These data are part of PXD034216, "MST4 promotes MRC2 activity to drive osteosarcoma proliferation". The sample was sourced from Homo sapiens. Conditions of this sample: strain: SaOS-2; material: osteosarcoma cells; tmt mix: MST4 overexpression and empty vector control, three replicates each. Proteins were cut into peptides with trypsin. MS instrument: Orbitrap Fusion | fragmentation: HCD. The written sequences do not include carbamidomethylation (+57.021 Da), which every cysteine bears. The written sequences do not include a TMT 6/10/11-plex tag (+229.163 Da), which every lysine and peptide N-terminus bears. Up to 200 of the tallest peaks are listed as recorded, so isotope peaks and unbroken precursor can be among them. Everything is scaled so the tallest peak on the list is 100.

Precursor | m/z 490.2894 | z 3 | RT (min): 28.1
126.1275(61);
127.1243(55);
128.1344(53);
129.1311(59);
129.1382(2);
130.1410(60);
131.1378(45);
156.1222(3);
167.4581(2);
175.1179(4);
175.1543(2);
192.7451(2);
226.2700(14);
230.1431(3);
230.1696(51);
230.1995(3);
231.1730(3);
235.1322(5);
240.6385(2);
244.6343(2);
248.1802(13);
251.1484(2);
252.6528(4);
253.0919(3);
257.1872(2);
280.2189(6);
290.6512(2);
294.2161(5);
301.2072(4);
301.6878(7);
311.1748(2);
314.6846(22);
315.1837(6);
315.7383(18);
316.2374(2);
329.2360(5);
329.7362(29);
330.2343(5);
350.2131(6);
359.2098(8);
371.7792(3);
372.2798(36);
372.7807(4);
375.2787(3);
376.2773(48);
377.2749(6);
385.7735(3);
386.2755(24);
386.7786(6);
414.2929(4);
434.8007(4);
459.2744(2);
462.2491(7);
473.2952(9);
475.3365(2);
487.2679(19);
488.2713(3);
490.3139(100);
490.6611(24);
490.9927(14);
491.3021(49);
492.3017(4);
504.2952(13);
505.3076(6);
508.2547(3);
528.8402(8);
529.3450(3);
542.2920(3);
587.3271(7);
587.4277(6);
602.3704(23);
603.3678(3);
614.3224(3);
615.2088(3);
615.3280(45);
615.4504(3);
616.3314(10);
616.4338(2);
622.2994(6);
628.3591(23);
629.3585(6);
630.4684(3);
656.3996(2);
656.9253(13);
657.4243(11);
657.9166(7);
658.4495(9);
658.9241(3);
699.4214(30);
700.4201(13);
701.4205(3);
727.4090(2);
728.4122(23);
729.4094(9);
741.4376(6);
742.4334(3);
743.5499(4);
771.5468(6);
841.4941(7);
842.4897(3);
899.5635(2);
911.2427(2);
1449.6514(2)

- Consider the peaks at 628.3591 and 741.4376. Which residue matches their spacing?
  Taking the difference yields 113.0785, in agreement with leucine or isoleucine (L/I), residue mass 113.0841.

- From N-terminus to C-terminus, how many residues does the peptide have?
  8 residues in total.

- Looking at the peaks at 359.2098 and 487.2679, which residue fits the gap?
  That is a gap of 128.0581, so it matches glutamine (Q) (residue mass 128.0586).

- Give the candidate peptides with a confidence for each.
  EQQLLHDK
Reliability: 98%

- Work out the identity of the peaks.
  126.13 = reporter; 127.12 = reporter; 128.13 = reporter; 129.13 = reporter; 129.14 = reporter; 130.14 = reporter; 131.14 = reporter; 230.17 = whole tag; 231.17 = whole tag 13C; 314.68 = y3 2+; 315.18 = y3 2+ 13C; 359.21 = b1; 376.28 = y1; 459.27 = a2; 473.30 = y2-H2O; 487.27 = b2; 488.27 = b2 13C; 587.33 = a3; 615.33 = b3; 616.33 = b3 13C; 628.36 = y3; 629.36 = y3 13C; 700.42 = a4; 701.42 = a4 13C; 728.41 = b4; 729.41 = b4 13C; 741.44 = y4; 841.49 = b5; 842.49 = b5 13C

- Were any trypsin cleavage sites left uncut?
  No.

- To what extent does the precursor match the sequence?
  Calculation gives m/z 490.2890, hence an error of +0.8 ppm.

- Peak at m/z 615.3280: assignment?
  m/z 615.3280: b3, the first 3 residues (EQQ), charge 1+.

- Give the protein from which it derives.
  Arginine/serine-rich protein PNISR (PNISR, Q8TF01), residues 432 to 439.